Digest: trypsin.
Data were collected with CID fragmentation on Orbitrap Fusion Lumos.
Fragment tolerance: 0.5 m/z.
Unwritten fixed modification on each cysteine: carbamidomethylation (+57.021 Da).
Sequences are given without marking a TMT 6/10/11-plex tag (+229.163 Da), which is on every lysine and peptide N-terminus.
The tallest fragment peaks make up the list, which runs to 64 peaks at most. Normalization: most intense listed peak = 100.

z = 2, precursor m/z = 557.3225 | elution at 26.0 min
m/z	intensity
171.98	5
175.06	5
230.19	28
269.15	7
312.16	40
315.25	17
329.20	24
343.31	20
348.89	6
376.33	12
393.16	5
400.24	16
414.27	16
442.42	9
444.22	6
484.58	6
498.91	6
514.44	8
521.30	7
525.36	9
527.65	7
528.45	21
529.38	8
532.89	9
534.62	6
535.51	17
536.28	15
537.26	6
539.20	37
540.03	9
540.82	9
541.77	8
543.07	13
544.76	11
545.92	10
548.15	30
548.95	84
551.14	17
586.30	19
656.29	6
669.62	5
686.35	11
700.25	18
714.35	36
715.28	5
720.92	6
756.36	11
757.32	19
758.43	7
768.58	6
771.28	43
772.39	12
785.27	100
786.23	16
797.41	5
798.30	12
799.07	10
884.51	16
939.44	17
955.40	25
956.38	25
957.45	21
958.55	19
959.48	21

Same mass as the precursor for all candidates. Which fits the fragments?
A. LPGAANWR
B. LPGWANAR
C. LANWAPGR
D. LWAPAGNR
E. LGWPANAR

Option: C; peptide: LANWAPGR. The matched b and y ions number 5 for A, 4 for B, 12 for C, 7 for D and 8 for E.

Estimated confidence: 99%
Fragment matches: 175.06 -> y1, 329.20 -> y3, 400.24 -> y4, 586.30 -> y5, 700.25 -> y6, 771.28 -> y7, 343.31 -> b1, 414.27 -> b2, 528.45 -> b3, 714.35 -> b4, 785.27 -> b5, 939.44 -> b7, 312.16 -> y3-17, 768.58 -> b5-17, 315.25 -> a1, 548.15 -> p-18^2, 529.38 -> b3 13C, 715.28 -> b4 13C, 772.39 -> y7 13C, 786.23 -> b5 13C